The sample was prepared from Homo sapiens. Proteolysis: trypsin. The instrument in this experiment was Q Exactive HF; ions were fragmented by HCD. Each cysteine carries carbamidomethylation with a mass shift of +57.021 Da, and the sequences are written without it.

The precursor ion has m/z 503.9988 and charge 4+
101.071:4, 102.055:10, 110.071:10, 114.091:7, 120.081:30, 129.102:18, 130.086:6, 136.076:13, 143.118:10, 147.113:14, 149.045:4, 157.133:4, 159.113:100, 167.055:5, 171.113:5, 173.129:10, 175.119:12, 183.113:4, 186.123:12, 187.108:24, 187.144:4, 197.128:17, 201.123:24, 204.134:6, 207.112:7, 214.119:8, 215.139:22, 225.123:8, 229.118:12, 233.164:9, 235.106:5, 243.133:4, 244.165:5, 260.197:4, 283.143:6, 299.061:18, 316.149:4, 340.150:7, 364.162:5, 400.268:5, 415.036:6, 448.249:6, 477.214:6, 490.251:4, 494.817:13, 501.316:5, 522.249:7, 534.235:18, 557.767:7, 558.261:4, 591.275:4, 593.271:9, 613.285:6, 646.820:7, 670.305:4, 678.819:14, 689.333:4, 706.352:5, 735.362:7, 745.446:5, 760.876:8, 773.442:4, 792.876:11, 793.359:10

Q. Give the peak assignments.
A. 175.119 [y1 +R]; 400.268 [y3 +PK]; 501.316 [y4 +T]; 522.249 [y8++]; 557.767 [y9++ +A]; 678.819 [y11++ +NQ]; 735.362 [y12++ +L]; 792.876 [y13++ +D]; 187.108 [b2 +SV]; 316.149 [b3 +E]; 490.251 [y8-CH4SO++]; 613.285 [y10-NH3++]; 646.820 [y11-CH4SO++]; 670.305 [y11-NH3++]; 760.876 [y13-CH4SO++]; 159.113 [a2]; 101.071 [immonium Q]; 102.055 [immonium E]; 110.071 [immonium H]

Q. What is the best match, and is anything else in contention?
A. SVELDLNQAHM[Oxidation]EETPKR
Estimated confidence: 99%